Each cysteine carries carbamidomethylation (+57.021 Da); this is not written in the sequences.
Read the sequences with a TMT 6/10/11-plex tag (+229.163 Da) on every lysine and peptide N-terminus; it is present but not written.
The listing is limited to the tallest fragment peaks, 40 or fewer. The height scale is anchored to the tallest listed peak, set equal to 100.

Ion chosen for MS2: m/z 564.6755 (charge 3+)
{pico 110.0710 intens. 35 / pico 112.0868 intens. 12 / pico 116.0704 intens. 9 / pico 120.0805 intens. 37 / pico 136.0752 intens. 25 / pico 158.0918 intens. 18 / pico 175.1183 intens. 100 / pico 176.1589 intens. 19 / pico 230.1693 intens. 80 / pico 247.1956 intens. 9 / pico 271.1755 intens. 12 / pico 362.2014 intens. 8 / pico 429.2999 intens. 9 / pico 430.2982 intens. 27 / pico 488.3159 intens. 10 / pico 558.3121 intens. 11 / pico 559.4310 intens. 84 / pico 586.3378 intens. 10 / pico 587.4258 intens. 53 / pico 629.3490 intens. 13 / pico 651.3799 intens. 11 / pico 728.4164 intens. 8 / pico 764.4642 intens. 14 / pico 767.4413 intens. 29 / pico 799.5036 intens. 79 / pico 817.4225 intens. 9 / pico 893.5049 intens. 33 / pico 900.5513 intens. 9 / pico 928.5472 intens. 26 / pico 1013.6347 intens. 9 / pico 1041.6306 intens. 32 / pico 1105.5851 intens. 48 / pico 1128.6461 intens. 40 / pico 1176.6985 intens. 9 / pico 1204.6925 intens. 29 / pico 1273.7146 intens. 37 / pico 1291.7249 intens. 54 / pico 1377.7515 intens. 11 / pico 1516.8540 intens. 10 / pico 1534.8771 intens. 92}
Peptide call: KPDELYSILR (high, 99%)
Modifications: only the fixed ones; Calculated monoisotopic mass: 1691.0024 Da; Error: +1.4 ppm; Matched intensity: 67%; Cleavages seen: 7 of 9; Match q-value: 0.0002; Neutral mass: 1691.005 Da; Order taken from the database: P2-D3
Peak annotations:
y1 175.1183
a1 559.4310
tag ion 230.1693
b3 799.5036
b7 1291.7249
b1 587.4258
y9 1105.5851
b7-H2O 1273.7146
y7 893.5049
b5 1041.6306
b6 1204.6925
b4 928.5472
imm(Y) 136.0752
y1-NH3 158.0918
y6 764.4642
y2-NH3 271.1755
imm(R-NH3) 112.0868
y5 651.3799
y4 488.3159
a4 900.5513
a6 1176.6985
a5 1013.6347

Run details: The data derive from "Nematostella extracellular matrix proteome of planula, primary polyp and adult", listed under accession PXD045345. The sample comes from Nematostella vectensis. Enzyme used for proteolysis: trypsin. The experiment used Q Exactive as its mass spectrometer.